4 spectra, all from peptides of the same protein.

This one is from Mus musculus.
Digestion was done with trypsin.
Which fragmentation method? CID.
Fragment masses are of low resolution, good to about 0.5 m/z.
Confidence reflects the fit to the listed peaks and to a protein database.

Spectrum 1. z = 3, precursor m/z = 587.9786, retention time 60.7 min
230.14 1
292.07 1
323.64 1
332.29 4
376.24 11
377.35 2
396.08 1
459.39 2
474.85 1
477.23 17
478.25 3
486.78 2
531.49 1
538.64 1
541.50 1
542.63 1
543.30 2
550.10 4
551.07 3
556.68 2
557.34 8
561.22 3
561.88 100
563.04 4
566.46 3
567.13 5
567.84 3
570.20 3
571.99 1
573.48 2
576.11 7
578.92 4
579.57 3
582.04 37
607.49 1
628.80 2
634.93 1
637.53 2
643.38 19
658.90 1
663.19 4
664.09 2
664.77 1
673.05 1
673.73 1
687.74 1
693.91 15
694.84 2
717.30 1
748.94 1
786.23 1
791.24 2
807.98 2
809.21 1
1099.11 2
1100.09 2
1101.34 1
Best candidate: [+229.1629]-FNSETYQWTK[+229.1629], 0.99
Peaks accounted for:
m/z 332.29: y3^2+
m/z 376.24: y1
m/z 377.35: y1 isotope
m/z 477.23: y2
m/z 478.25: y2 isotope
m/z 561.22: b3-NH3
m/z 582.04: parent-H2O^3+
m/z 643.38: b8^2+
m/z 663.19: y3
m/z 664.09: y3 isotope
m/z 693.91: b9^2+
m/z 791.24: y4

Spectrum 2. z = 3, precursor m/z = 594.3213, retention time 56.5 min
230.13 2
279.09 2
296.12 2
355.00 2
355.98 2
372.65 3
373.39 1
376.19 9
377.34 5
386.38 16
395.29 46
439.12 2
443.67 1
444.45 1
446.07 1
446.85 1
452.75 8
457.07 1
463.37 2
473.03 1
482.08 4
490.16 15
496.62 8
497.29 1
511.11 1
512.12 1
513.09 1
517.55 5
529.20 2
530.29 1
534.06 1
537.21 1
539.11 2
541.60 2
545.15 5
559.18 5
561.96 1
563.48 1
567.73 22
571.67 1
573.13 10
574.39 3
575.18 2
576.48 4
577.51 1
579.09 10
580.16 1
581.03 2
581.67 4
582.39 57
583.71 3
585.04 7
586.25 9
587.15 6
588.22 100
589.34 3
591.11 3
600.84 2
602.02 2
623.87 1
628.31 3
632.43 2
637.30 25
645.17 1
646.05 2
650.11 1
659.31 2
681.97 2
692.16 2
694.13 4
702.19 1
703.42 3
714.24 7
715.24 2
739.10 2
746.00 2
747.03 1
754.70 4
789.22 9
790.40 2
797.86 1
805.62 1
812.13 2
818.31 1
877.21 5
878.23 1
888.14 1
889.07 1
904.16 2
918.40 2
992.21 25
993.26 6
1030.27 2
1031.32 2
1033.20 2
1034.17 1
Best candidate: [+229.1629]-QVEQYDPTTNK[+229.1629], 0.99
Peaks accounted for:
m/z 296.12: y3^2+
m/z 376.19: y1
m/z 386.38: y5-H2O^2+
m/z 395.29: y5^2+
m/z 452.75: y6^2+
m/z 490.16: y2
m/z 496.62: b6^2+
m/z 545.15: b7^2+
m/z 573.13: y3-H2O
m/z 586.25: b3
m/z 588.22: parent-H2O^3+
m/z 591.11: y3
m/z 637.30: b9-H2O^2+
m/z 714.24: b4
m/z 715.24: b4 isotope
m/z 789.22: y5
m/z 790.40: y5 isotope
m/z 877.21: b5
m/z 878.23: b5 isotope
m/z 992.21: b6
m/z 993.26: b6 isotope

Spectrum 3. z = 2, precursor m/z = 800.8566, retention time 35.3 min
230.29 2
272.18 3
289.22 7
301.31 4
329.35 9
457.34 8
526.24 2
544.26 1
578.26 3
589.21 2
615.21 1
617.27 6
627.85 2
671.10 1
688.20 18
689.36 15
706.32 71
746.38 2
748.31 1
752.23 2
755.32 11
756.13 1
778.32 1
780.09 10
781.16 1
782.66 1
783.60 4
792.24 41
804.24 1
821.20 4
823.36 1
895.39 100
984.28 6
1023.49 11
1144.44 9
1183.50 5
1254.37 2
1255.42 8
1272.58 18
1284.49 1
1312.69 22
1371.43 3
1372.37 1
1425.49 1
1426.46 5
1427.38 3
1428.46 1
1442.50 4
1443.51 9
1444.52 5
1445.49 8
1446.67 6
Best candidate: [+229.1629]-VQC[+57.0215]YDQC[+57.0215]ENR, 0.99
Peaks accounted for:
m/z 272.18: y2-NH3
m/z 289.22: y2
m/z 301.31: a1
m/z 329.35: b1
m/z 457.34: b2
m/z 578.26: y4
m/z 617.27: b3
m/z 688.20: y5-H2O
m/z 706.32: y5
m/z 752.23: a4
m/z 780.09: b4
m/z 781.16: b4 isotope
m/z 792.24: parent-H2O^2+
m/z 821.20: y6
m/z 895.39: b5
m/z 984.28: y7
m/z 1023.49: b6
m/z 1144.44: y8
m/z 1183.50: b7
m/z 1254.37: y9-H2O
m/z 1255.42: y9-NH3
m/z 1272.58: y9
m/z 1312.69: b8
m/z 1426.46: b9
m/z 1427.38: b9 isotope

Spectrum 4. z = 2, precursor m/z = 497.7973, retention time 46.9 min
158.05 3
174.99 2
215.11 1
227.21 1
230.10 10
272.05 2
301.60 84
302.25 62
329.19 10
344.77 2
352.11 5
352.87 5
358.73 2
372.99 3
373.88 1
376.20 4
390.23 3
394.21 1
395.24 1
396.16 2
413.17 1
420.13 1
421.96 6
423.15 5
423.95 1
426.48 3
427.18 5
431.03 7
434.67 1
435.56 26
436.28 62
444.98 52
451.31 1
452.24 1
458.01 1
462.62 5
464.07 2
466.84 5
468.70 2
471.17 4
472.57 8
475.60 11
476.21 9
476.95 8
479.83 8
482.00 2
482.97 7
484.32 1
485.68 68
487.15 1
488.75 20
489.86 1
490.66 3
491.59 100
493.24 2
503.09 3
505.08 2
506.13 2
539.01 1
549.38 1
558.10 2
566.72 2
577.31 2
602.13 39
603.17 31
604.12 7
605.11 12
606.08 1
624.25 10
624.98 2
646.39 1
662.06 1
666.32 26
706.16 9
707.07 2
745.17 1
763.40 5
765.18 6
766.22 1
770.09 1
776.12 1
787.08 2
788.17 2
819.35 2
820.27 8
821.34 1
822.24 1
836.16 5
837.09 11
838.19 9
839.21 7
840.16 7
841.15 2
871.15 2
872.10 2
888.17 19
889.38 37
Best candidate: [+229.1629]-VYITGGR, 0.95
Peaks accounted for:
m/z 174.99: y1
m/z 272.05: y3-NH3
m/z 329.19: b1
m/z 372.99: y4-NH3
m/z 464.07: a2
m/z 488.75: parent-H2O^2+
m/z 503.09: y5
m/z 605.11: b3
m/z 606.08: b3 isotope
m/z 666.32: y6
m/z 706.16: b4
m/z 707.07: b4 isotope
m/z 763.40: b5
m/z 820.27: b6
m/z 821.34: b6 isotope

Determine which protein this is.
Ectoderm-neural cortex protein 1 (Enc1, O35709).

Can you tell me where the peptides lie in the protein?
VYITGGR (342-348), QVEQYDPTTNK (413-423), VQCYDQCENR (462-471), FNSETYQWTK (511-520).

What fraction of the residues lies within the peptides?
Sequence coverage: 38/589 residues, 6%.